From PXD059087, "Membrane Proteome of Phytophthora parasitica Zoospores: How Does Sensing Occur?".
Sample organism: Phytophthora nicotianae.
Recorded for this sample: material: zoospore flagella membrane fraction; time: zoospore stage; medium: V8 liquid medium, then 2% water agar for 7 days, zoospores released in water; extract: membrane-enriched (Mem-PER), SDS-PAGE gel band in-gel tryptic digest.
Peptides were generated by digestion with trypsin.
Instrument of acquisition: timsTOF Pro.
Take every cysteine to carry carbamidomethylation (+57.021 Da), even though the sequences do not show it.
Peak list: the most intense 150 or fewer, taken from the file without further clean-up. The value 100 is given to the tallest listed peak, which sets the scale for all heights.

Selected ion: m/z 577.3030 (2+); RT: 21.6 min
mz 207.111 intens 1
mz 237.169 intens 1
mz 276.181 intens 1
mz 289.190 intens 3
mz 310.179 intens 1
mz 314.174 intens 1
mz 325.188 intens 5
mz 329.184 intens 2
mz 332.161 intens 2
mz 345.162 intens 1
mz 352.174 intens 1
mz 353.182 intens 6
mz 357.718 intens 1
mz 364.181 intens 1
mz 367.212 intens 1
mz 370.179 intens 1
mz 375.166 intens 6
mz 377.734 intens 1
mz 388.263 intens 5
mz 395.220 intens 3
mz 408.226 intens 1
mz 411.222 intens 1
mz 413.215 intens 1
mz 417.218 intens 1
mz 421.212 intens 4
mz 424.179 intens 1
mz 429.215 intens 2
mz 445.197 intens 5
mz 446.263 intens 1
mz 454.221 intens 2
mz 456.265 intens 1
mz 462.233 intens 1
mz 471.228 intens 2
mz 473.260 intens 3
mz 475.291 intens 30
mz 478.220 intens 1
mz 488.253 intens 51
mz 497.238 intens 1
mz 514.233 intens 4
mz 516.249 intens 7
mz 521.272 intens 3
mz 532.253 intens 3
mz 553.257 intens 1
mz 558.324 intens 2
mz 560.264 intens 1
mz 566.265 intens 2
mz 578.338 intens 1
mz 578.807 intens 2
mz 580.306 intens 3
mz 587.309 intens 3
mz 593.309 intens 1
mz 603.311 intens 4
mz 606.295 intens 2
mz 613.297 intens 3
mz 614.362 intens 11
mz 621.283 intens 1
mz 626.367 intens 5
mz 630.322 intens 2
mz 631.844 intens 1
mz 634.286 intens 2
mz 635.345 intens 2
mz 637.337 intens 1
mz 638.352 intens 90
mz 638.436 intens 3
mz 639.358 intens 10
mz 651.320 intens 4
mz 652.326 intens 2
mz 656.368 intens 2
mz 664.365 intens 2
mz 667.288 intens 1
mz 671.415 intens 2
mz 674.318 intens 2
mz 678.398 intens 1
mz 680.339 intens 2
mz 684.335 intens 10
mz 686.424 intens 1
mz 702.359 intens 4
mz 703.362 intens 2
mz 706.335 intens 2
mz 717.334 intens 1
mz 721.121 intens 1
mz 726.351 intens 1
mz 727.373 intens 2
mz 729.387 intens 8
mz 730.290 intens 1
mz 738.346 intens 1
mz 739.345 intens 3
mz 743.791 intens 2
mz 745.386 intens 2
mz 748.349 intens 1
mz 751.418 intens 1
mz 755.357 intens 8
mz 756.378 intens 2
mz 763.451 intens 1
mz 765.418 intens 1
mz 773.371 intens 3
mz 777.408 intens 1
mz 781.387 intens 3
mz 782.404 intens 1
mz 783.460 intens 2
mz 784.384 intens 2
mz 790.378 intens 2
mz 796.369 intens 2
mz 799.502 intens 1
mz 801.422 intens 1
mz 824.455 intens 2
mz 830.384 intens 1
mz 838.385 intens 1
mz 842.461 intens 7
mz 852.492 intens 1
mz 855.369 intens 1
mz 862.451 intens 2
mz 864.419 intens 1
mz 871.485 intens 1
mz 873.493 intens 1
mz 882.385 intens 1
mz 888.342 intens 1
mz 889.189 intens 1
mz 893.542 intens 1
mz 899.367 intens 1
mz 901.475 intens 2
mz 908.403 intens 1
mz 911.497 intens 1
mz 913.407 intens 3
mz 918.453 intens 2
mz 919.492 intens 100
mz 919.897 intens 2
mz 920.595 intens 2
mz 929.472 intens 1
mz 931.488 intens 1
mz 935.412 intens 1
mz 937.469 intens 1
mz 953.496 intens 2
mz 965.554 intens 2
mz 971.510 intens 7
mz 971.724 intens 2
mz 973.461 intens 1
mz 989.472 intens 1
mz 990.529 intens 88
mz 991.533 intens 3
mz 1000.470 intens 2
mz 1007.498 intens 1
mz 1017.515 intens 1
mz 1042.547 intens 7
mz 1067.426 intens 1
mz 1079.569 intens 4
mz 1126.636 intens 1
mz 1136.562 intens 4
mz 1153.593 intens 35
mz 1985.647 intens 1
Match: YAN(-nh3)ALYSVAAK
Certainty: tentative, 60%
Not ruled out: another sequence or form (tentative, 40%)
Measured neutral mass: 1152.591 Da
Annotation: [(207.111, "a2+"), (289.190, "y3+"), (329.184, "int(SVAA)"), (353.182, "int(AN(-nh3)AL)"), (367.212, "y7-H2O++"), (388.263, "y4+"), (421.212, "int(YSVA)"), (475.291, "y5+"), (488.253, "a5+"), (516.249, "b5+"), (638.352, "y6+"), (639.358, "y6+ 13C"), (748.349, "b7-H2O+"), (901.475, "y9-H2O+"), (918.453, "b9-H2O+"), (919.492, "y9+"), (989.472, "b10-H2O+"), (990.529, "y10+"), (991.533, "y10+ 13C"), (1007.498, "b10+"), (1153.593, "precursor+")]